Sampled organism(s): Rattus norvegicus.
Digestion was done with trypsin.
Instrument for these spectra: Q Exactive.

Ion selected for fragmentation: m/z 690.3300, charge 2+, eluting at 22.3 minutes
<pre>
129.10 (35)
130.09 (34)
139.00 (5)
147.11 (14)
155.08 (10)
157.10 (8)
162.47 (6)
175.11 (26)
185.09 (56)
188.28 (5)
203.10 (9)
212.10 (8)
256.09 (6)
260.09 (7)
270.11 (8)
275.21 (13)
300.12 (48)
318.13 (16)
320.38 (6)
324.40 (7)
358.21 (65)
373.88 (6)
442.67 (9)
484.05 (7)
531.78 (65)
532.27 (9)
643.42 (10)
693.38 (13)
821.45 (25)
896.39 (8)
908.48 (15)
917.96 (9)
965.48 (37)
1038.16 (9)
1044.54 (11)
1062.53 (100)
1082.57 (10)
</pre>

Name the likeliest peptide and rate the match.
TTDPGSGATSTEKK (prob. 0.90)

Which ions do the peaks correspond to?
y1 +K = 147.11, y2 +K = 275.21, y6 = 693.38, y8 +GA = 821.45, y9 +S = 908.48, y10 +G = 965.48, y11 +P = 1062.53, y11^2 = 531.78, b2 +TT = 203.10, b3 +D = 318.13, y1-H2O = 129.10, y1-NH3 = 130.09, y11-H2O = 1044.54, b2-H2O = 185.09, b3-H2O = 300.12, a2 = 175.11, int. PG = 155.08, int. DPG = 270.11

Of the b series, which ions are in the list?
b2 and b3.

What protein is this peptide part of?
Similar to RIKEN cDNA 2010011I20 (Predicted), isoform CRA_a (Fam210b, F7FD17), residues 67 to 80.

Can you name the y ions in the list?
y1, y2, y6, y8, y9, y10 and y11.